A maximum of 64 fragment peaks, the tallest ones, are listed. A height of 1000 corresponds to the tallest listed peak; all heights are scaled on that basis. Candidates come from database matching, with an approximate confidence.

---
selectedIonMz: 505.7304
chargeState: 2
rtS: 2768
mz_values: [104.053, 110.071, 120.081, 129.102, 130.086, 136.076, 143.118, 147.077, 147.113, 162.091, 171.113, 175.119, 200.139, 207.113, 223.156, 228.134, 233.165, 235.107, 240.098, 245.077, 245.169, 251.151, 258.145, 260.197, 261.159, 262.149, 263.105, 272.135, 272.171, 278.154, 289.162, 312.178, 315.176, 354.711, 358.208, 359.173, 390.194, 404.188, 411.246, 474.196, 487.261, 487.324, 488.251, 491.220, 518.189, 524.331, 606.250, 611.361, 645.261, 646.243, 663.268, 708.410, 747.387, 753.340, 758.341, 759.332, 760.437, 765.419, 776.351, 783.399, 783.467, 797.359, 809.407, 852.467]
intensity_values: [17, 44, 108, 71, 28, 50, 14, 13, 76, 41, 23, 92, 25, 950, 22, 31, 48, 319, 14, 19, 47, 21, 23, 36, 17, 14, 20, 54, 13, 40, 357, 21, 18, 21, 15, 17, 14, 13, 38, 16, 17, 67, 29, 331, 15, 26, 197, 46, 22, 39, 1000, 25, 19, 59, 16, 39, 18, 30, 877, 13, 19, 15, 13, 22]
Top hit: SFLGDSDNR
Confidence: 99%
Mods: none; Precursor mass error: -0.2 ppm; Matched intensity: 79%; Measured neutral mass: 1009.446 Da
Fragment annotation: y1 (175.119) | y2 (289.162) | y3 (404.188) | y4 (491.220) | y5 (606.250) | y6 (663.268) | y7 (776.351) | b2 (235.107) | y2-NH3 (272.135) | y4-NH3 (474.196) | y6-H2O (645.261) | y6-NH3 (646.243) | y7-H2O (758.341) | y7-NH3 (759.332) | a2 (207.113) | LG-CO internal (143.118) | LG internal (171.113) | FL-CO internal (233.165) | FL internal (261.159) | F immonium (120.081)

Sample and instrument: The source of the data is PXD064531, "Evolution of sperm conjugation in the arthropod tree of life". Experimental condition: organism: Cuerna striata; material: spermatostyles (pooled from several males); extract: SDS-PAGE gel slice, in-gel tryptic digest; fraction: gel slice 2. The sample was digested using trypsin. Mass spectrometer used: Orbitrap Fusion Lumos.